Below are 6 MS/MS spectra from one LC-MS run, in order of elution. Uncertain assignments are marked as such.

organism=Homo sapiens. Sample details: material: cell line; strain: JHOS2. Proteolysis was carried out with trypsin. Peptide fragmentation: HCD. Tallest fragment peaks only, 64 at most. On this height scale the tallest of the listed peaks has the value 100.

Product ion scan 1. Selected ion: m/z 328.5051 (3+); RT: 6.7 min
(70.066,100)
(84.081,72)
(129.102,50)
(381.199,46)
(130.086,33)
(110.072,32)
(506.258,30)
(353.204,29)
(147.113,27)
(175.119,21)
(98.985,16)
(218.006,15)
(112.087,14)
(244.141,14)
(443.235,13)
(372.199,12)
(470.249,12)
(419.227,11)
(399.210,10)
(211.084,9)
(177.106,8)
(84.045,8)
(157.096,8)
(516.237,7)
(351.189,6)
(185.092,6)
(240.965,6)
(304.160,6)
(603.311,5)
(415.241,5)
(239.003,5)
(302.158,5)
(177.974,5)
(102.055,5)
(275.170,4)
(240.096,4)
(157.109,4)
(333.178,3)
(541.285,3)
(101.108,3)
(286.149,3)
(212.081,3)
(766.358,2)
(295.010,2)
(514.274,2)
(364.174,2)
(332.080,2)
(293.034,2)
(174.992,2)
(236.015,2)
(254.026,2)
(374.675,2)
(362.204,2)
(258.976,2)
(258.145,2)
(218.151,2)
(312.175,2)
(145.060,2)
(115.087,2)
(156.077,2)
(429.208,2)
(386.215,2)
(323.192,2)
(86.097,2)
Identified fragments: 70.066: immonium P; 84.081: immonium K-NH3; 129.102: y_1-H2O+; 381.199: b_3+; 130.086: y_1-NH3+; 110.072: immonium H; 506.258: y_6+; 353.204: a_3+; 147.113: y_1+; 112.087: immonium R-NH3; 244.141: b_2+; 419.227: y_5+; 157.096: internal PS-CO; 185.092: internal PS; 603.311: y_7+; 302.158: y_7++; 275.170: y_3+; 101.108: immonium K; 766.358: b_8+; 364.174: b_3-NH3+; 374.675: b_8-H2O++; 362.204: y_4+; 258.145: y_3-NH3+; 218.151: y_2+; 145.060: internal SG
Best match: RSHPSGSGAK - 99%
Matched intensity: 70%; Source protein: Shootin-1 (SHTN1, A0MZ66); Residues: 380-389

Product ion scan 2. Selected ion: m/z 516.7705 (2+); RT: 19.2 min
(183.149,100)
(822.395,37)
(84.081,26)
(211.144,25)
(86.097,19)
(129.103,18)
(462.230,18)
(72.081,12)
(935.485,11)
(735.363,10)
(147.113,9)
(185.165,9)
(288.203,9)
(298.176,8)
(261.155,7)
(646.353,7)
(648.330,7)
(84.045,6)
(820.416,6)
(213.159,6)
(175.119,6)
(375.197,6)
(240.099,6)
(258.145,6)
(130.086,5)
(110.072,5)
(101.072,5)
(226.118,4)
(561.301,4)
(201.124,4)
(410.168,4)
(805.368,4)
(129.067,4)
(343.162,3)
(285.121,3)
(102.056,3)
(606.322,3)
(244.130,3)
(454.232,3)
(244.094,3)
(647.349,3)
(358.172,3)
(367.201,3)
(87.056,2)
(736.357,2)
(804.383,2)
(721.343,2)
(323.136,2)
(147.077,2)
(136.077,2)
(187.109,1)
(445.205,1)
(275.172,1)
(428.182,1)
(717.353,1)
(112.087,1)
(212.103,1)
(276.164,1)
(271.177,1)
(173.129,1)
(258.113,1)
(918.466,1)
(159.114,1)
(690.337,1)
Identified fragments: 183.149: a_2+; 822.395: y_8+; 84.081: immonium K-NH3; 211.144: b_2+; 86.097: immonium L/I; 129.103: y_1-H2O+; 462.230: y_4+; 72.081: immonium V; 935.485: y_9+; 735.363: y_7+; 147.113: y_1+; 298.176: b_3+; 261.155: y_2+; 648.330: y_6+; 375.197: y_3+; 130.086: y_1-NH3+; 561.301: y_5+; 201.124: internal LS; 805.368: y_8-NH3+; 244.130: y_2-NH3+; 454.232: b_5-H2O+; 358.172: y_3-NH3+; 367.201: b_4-H2O+; 87.056: immonium N; 804.383: y_8-H2O+; 187.109: internal SV; 445.205: y_4-NH3+; 717.353: y_7-H2O+; 173.129: internal LS-CO; 159.114: internal SV-CO
Best match: PLSSSVSNNK - 99%
Matched intensity: 75%; Source protein: YTH domain-containing protein 1 (YTHDC1, Q96MU7); Residues: 73-82

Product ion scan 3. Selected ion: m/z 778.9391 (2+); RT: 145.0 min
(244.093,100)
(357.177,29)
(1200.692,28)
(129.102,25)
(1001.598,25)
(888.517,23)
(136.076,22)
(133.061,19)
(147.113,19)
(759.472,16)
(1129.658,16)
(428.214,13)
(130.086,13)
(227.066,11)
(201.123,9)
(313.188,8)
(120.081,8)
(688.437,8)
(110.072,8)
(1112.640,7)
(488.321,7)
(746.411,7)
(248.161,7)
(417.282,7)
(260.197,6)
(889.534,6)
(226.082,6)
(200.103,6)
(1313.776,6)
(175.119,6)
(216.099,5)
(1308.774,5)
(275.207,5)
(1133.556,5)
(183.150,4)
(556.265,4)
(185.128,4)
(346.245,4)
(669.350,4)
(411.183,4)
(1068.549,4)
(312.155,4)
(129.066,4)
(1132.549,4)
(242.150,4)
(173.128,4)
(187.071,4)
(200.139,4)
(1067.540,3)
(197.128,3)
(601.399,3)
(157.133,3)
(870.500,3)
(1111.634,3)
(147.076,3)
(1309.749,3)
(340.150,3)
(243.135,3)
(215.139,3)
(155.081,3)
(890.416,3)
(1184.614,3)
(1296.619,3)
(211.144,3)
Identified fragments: 244.093: b_2+; 357.177: b_3+; 1200.692: y_12+; 129.102: y_1-H2O+; 1001.598: y_10+; 888.517: y_9+; 147.113: y_1+; 759.472: y_8+; 1129.658: y_11+; 428.214: b_4+; 130.086: y_1-NH3+; 227.066: b_2-NH3+; 201.123: internal SL; 313.188: internal QIA; 688.437: y_7+; 1112.640: y_11-NH3+; 488.321: y_5+; 417.282: y_4+; 226.082: b_2-H2O+; 200.103: internal AQ; 1313.776: y_13+; 216.099: a_2+; 275.207: y_2+; 185.128: internal IA; 346.245: y_3+; 669.350: b_6+; 411.183: b_4-NH3+; 242.150: internal QI; 173.128: internal SL-CO; 200.139: internal AK; 601.399: y_6+; 157.133: internal IA-CO; 870.500: y_9-H2O+; 340.150: b_3-NH3+; 243.135: internal LE; 215.139: internal LE-CO
Best match: DQIAQLEASLAAAKK - 99%
Matched intensity: 74%; Source protein: Lamin-B1 (LMNB1, P20700); Residues: 168-182

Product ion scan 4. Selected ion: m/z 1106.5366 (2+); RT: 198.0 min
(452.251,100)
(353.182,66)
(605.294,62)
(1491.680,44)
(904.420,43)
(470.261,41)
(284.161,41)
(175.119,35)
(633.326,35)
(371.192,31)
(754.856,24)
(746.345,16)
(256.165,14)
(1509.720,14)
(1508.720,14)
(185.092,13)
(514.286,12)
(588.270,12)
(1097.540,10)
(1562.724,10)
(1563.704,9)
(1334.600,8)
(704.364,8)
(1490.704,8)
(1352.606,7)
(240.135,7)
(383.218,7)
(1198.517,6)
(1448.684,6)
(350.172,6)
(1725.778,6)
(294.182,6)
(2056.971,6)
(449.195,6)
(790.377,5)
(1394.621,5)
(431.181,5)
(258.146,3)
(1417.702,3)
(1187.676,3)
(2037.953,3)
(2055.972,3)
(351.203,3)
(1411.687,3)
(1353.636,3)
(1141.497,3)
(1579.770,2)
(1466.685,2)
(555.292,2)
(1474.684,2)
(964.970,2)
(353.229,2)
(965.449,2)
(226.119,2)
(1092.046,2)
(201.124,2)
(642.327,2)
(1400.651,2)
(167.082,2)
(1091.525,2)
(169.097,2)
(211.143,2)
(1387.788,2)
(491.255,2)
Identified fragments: 452.251: b_5-H2O+; 353.182: b_4-H2O+; 605.294: y_4+; 1491.680: y_13-NH3+; 470.261: b_5+; 284.161: b_3+; 175.119: y_1+; 633.326: b_6+; 371.192: b_4+; 754.856: y_13++; 746.345: y_13-NH3++; 256.165: a_3+; 1509.720: y_13+ isotope; 1508.720: y_13+; 185.092: b_2+; 588.270: y_4-NH3+; 1097.540: precursor-H2O++; 1562.724: y_14-NH3+; 704.364: b_7+; 1490.704: y_13-H2O+; 240.135: internal AVS-H2O; 1198.517: y_10-NH3+; 350.172: internal SVY; 1725.778: y_15-NH3+; 294.182: internal PPV; 790.377: y_14++; 1394.621: y_12-NH3+; 431.181: internal NC[+57.0215]R; 258.146: internal AVS; 2037.953: b_19+; 351.203: internal PPVG; 1141.497: y_9-NH3+; 555.292: internal PPVGGF; 964.970: y_17++; 167.082: b_2-H2O+; 169.097: internal AP; 491.255: y_3+
Best match: [+42.0106]-AAVSVYAPPVGGFSFDNC[+57.0215]RR - 90%
Matched intensity: 82%; Source protein: Proteasome subunit beta type-7 (PSMB7, Q99436); Residues: 2-21

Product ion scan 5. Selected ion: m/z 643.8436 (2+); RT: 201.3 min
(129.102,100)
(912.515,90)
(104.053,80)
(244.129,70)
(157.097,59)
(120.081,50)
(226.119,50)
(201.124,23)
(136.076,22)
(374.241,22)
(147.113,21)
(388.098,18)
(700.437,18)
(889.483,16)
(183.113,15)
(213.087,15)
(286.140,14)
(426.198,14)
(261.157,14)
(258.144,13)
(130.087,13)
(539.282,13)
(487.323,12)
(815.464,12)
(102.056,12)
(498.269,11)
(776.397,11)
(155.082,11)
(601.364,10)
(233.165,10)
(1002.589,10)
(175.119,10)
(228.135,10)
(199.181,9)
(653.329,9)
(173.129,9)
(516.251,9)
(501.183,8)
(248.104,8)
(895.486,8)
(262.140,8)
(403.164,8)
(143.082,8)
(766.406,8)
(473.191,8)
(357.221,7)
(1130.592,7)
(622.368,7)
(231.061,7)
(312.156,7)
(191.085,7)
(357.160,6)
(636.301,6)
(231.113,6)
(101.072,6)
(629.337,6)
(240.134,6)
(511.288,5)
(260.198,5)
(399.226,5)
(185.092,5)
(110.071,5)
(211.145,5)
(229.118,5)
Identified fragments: 129.102: a_1+; 912.515: y_8+; 104.053: immonium M; 244.129: b_2+; 157.097: b_1+; 226.119: b_2-H2O+; 374.241: y_3+; 147.113: y_1+; 700.437: y_6+; 213.087: internal PD; 426.198: internal PDVN; 130.087: y_1-NH3+; 539.282: internal PDVNL; 487.323: y_4+; 815.464: y_7+; 601.364: y_5+; 228.135: internal NL; 653.329: internal PDVNLN; 895.486: y_8-NH3+; 1130.592: y_10+; 312.156: internal PDV; 357.160: b_3-H2O+; 260.198: y_2+; 399.226: y_7-H2O++; 185.092: internal PD-CO
Best match: [+43.0058]-ISMPDVNLNLK - 99%
Matched intensity: 61%; Source protein: Neuroblast differentiation-associated protein AHNAK (AHNAK, Q09666); Residues: 2184-2194

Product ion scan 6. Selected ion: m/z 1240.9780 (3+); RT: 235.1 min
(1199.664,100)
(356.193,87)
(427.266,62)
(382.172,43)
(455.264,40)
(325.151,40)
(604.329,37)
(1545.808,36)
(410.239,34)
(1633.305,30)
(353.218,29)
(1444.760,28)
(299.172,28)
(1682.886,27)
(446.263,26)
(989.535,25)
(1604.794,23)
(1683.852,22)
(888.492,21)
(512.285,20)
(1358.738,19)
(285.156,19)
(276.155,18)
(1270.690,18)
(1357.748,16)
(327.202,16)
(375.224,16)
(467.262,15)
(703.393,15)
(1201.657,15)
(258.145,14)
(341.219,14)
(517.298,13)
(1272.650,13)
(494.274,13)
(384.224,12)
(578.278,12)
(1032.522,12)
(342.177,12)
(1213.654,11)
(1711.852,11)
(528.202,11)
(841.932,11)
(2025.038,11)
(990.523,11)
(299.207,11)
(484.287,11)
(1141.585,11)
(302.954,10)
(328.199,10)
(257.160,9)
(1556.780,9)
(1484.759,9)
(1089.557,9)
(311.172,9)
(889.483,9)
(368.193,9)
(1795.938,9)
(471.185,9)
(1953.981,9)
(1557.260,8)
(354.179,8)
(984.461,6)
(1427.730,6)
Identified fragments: 1199.664: y_12+; 356.193: b_4+; 427.266: a_5+; 455.264: b_5+; 604.329: y_6+; 1545.808: y_16+; 1633.305: y_34++; 1444.760: y_15+; 299.172: b_3+; 1682.886: y_17+; 446.263: y_4+; 989.535: y_10+; 1604.794: y_33++; 888.492: y_9+; 512.285: b_6+; 285.156: internal QGV; 276.155: y_2+; 1270.690: y_13+; 1357.748: y_14+; 375.224: y_3+; 703.393: y_7+; 258.145: y_2-H2O+; 517.298: y_5+; 494.274: b_6-H2O+; 342.177: internal QGVG; 841.932: y_17++; 2025.038: y_21+; 484.287: a_6+; 1141.585: y_24++; 328.199: a_4+; 1089.557: y_23-NH3++; 311.172: internal GVGP; 889.483: y_18-H2O++; 1795.938: y_18+; 471.185: internal PGSND; 1427.730: y_15-NH3+
Best match: GLQGVGPGSNDETLLSAVASALHTSSAPITGQVSAAVEK at M+1 - 65%; GLQGVGPGSN[+0.9840]DETLLSAVASALHTSSAPITGQVSAAVEK - 20%
Source protein: Methyl-CpG-binding domain protein 2 (MBD2, Q9UBB5); Residues: 308-346